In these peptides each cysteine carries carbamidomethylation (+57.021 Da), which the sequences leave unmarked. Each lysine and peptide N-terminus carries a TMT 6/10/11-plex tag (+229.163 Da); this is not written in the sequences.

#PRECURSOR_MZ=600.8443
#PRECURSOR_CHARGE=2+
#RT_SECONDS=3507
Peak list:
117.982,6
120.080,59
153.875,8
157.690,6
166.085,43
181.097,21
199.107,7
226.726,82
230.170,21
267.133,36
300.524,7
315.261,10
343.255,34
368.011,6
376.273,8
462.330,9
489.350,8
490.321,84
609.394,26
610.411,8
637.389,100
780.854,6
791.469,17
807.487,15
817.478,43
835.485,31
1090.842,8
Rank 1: LFFPTVTF, probability 0.99
Chemical formula: C59[13C]4H90N9[15N]O13 | Matched intensity: 76% | Cleavages seen: 6 of 7 | Neutral mass: 1199.674 Da | Order not shown by the fragments: P4-T5
What each peak is: 120.08 = imm F | 166.09 = y1 | 181.10 = internal PT-H2O | 199.11 = internal PT | 230.17 = tag ion | 267.13 = y2 | 315.26 = a1 | 343.26 = b1 | 462.33 = a2 | 490.32 = b2 | 609.39 = a3 | 637.39 = b3 | 807.49 = a5 | 817.48 = b5-H2O | 835.49 = b5

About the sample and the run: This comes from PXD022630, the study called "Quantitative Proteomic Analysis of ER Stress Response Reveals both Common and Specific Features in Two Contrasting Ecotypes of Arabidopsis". Sample organism: Arabidopsis thaliana. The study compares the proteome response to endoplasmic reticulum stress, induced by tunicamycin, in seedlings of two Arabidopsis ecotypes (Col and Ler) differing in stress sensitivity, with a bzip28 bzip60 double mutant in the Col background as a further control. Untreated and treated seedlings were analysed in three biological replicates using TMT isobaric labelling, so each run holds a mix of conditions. Whole 9-day-old seedlings treated 12 h with 5 µg/mL tunicamycin or untreated; urea lysis, TCA precipitation, trypsin digestion, TMT labelling, high-pH reverse-phase fractionation, nanoLC-MS/MS on Q Exactive Plus. Conditions of this sample: material: whole seedlings. The peptides come from proteins digested with trypsin. MS/MS fragmentation: HCD.